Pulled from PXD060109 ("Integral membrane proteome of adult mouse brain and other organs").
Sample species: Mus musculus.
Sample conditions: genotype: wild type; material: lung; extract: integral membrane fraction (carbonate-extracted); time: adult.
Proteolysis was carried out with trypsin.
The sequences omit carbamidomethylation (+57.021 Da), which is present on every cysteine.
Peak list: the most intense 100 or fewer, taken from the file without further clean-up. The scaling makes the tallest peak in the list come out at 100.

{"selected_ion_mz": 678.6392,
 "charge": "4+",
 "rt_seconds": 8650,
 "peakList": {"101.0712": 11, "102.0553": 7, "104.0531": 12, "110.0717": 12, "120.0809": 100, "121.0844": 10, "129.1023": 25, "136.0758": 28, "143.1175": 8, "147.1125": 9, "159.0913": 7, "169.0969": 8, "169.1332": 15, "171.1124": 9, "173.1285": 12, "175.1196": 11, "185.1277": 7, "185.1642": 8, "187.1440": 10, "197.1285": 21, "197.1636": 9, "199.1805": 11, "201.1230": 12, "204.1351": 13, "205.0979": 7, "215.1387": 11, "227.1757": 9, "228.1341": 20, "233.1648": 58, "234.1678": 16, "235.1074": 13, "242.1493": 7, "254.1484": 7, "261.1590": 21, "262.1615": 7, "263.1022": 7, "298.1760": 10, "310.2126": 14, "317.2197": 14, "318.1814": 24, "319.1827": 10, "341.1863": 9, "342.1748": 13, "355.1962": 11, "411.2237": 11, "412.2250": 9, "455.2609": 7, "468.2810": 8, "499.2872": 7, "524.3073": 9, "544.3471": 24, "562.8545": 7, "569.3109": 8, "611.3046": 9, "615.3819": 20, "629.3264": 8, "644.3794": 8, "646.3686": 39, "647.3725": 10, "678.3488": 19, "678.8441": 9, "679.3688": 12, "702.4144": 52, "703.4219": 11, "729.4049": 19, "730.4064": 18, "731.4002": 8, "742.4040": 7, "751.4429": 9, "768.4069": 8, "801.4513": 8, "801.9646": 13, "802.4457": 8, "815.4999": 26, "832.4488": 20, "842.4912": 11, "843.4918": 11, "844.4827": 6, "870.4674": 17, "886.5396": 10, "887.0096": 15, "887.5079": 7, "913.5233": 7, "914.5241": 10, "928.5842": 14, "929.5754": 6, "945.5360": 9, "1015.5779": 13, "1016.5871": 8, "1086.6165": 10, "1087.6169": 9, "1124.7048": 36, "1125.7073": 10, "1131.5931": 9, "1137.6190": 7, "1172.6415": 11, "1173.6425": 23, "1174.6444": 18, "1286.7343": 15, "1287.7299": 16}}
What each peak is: 147.1125 [y1 +K], 204.1351 [y2 +G], 317.2197 [y3 +L], 544.3471 [y6 +GAV], 615.3819 [y7 +A], 702.4144 [y8 +S], 815.4999 [y9 +I], 928.5842 [y10 +L], 1124.7048 [y12 +PV], 562.8545 [y12^2], 228.1341 [b2 +IN], 342.1748 [b3 +N], 455.2609 [b4 +L], 629.3264 [b6 +SS], 742.4040 [b7 +I], 870.4674 [b8 +Q], 129.1023 [y1-18], 1137.6190 [b11-18], 310.2126 [internal LPV], 101.0712 [imm Q], 104.0531 [imm M], 703.4219 [y8 isotope], 1125.7073 [y12 isotope]
First choice: INNLSSIQIATMSTLPVLISAGAVLGK - 0.99
Modified residues: none | Monoisotopic mass: 2710.5303 Da | Precursor error: -1.0 ppm | Explained intensity: 27% | Bonds covered: 15 of 26 | Protein's organism: Mus musculus | Observed mass: 2710.528 Da | Order not fixed by the main ion series: I1-N2, I9-L15, P16-V17, G22-V24